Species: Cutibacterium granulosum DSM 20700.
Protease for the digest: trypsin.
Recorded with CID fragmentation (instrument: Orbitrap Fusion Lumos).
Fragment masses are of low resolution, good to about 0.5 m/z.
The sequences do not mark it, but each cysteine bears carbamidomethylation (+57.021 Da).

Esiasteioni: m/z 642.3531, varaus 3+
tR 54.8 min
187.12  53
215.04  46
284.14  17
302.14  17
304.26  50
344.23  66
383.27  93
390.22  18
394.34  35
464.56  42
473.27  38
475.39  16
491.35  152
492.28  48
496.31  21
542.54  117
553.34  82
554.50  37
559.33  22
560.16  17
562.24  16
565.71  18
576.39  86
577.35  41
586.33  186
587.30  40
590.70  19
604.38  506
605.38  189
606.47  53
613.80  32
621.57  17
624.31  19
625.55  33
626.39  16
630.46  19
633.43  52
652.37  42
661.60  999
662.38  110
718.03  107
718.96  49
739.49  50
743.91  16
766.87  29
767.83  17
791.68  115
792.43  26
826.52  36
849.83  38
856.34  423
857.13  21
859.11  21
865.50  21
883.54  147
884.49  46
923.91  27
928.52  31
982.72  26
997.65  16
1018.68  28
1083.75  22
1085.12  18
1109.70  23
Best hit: TLEFIPPAKPILGEDER
Est. probability: 0.99
Formula: C88H141N21O27; Calculated monoisotopic mass: 1924.0306 Da; Bond coverage: 6 of 16; Order taken from the database: T1-L2, P6-K9, P10-D15, E16-R17
Assignments:
ion	m/z
a2	187.12
b2	215.04
y2	304.26
b3	344.23
b4	491.35
b4+i	492.28
a5	576.39
b5-H2O	586.33
b5 or b11(2+)	604.38
y12(2+)	661.60
y13(2+)	718.03
y14(2+)	791.68
y15(2+)	856.34
y8	928.52
b9	997.65